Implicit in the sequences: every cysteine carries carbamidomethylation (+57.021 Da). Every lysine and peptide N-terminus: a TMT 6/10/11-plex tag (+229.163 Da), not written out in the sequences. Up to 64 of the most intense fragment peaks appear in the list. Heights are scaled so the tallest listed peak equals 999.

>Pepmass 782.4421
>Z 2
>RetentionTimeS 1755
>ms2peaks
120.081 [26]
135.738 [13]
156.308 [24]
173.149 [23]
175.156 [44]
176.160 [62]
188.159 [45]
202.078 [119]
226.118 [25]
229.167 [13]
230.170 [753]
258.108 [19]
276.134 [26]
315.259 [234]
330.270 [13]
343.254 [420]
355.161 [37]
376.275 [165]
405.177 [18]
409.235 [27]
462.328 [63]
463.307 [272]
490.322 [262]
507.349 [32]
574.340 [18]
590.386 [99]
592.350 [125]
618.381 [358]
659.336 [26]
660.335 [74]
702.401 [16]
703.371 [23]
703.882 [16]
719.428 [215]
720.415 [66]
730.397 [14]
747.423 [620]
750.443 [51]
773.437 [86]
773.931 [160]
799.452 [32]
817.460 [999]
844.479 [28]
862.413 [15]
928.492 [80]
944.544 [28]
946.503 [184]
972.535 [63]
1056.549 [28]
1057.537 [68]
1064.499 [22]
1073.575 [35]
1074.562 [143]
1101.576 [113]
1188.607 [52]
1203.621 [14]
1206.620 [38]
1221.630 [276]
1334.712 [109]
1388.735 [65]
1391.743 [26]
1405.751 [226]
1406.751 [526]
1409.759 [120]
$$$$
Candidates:
- LFQEPQESK, 0.99
Formula: C65[13C]8H116N14[15N]2O21 | Precursor mass error: -0.9 ppm | Cleavages seen: 8 of 8 | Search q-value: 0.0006 | Neutral mass: 1562.870 Da
Labelled peaks:
| m/z | ion |
|---|---|
| 376.275 | y1 +K |
| 463.307 | y2 +S |
| 592.350 | y3 +E |
| 720.415 | y4 +Q |
| 817.460 | y5 +P |
| 409.235 | y5 2+ |
| 946.503 | y6 +E |
| 1074.562 | y7 +Q |
| 1221.630 | y8 +F |
| 343.254 | b1 +L |
| 490.322 | b2 +F |
| 618.381 | b3 +Q |
| 747.423 | b4 +E |
| 844.479 | b5 +P |
| 972.535 | b6 +Q |
| 1101.576 | b7 +E |
| 1188.607 | b8 +S |
| 574.340 | y3-H2O |
| 702.401 | y4-H2O |
| 799.452 | y5-H2O |
| 928.492 | y6-H2O |
| 1056.549 | y7-H2O |
| 1057.537 | y7-NH3 |
| 1203.621 | y8-H2O |
| 730.397 | b4-NH3 |
| 315.259 | a1 |
| 462.328 | a2 |
| 590.386 | a3 |
| 719.428 | a4 |
| 944.544 | a6 |
| 1073.575 | a7 |
| 773.437 | precursor-H2O 2+ |
| 773.931 | precursor-NH3 2+ |
| 226.118 | internal PQ |
| 258.108 | internal QE |
| 276.134 | internal FQ |
| 355.161 | internal QEP |
| 405.177 | internal FQE |
| 120.081 | immonium F |
| 230.170 | whole tag |

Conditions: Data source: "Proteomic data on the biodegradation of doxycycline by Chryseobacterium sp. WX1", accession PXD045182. Species sampled: Chryseobacterium sp. P567. Conditions of this sample: strain: WX1; material: cells; time: 24 h; medium: doxycycline degradation medium. Digestion: trypsin. Fragmentation was carried out by HCD, with Orbitrap Exploris 480 as the instrument.